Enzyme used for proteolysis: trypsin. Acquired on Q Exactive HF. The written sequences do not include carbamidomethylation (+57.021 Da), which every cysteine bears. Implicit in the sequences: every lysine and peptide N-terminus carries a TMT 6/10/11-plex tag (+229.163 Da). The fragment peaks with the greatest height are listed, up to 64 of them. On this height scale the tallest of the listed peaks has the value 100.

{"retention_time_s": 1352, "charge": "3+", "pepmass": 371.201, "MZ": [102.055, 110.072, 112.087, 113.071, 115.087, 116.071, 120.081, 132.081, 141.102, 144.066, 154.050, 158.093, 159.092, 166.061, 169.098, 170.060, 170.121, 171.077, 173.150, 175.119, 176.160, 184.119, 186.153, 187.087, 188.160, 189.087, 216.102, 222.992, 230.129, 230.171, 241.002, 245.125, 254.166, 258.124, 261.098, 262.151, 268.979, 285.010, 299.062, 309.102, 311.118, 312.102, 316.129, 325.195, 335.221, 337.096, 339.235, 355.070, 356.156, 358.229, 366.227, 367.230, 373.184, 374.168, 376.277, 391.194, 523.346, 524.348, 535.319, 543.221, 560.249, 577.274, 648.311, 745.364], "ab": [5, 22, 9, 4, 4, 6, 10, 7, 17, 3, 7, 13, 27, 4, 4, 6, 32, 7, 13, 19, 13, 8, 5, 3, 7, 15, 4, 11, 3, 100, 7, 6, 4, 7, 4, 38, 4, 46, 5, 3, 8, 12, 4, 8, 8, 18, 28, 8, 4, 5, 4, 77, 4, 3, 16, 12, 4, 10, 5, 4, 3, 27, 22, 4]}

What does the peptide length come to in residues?
Residue count: 7.

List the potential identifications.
{"HPAWESR": 0.99}

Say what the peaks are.
230.171: cleaved tag, 367.230: b1, 262.151: y2, 339.235: a1, 577.274: y4, 159.092: immonium W, 648.311: y5, 110.072: immonium H, 175.119: y1, 158.093: y1-NH3, 391.194: y3, 112.087: immonium R-NH3, 184.119: b1++, 245.125: y2-NH3, 102.055: immonium E, 535.319: b3, 373.184: y6++, 745.364: y6, 560.249: y4-NH3, 374.168: y3-NH3

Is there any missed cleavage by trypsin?
Missed sites: 0.

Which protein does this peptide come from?
Striated muscle-specific serine/threonine-protein kinase (Speg, Q62407), residues 2429 to 2435.

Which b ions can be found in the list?
b1 and b3.

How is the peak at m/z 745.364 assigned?
That's y6 at m/z 745.364, in other words the last 6 residues (PAWESR), charge 1+.